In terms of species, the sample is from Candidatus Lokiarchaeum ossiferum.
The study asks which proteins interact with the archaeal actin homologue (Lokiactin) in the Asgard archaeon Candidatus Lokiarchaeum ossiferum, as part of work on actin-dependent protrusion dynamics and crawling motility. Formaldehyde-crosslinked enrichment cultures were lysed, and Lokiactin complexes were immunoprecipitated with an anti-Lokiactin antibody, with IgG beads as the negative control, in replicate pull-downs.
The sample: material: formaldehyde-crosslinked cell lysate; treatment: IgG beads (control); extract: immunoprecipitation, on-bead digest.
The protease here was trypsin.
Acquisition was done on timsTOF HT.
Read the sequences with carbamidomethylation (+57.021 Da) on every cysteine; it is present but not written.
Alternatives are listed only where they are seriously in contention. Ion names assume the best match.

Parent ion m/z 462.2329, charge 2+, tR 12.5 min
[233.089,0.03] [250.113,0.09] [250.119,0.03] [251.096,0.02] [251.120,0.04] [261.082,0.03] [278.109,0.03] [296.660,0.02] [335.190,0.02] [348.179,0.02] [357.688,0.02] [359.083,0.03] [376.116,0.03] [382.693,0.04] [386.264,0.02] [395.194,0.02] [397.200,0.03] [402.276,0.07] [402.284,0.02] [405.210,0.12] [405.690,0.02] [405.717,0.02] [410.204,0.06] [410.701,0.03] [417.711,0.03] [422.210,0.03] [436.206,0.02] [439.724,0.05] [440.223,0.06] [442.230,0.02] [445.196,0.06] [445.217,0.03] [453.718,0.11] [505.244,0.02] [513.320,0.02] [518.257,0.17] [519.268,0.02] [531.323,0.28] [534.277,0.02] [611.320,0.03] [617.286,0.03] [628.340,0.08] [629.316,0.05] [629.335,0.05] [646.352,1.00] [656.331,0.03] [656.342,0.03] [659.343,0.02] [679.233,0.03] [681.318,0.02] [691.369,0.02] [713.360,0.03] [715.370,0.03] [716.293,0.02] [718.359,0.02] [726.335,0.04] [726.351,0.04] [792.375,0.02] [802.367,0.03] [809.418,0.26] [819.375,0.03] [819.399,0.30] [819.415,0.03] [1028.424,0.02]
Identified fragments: 402.284 [y3 +VRK], 531.323 [y4 +E], 646.352 [y5 +D], 809.418 [y6 +Y], 405.210 [y6²⁺], 278.109 [b2 +NY], 513.320 [y4-H2O], 628.340 [y5-H2O], 629.316 [y5-NH3], 792.375 [y6-NH3], 376.116 [b3-NH3], 250.119 [a2], 453.718 [prec-NH3²⁺]
Proposed sequence: NYDEVRK [very likely]
Modifications: none | Calculated mass: 922.4508 Da | Precursor error: +0.4 ppm | Matched intensity: 50% | Backbone bonds with an ion: 4 of 6 | Stretches of unproven order: V5-K7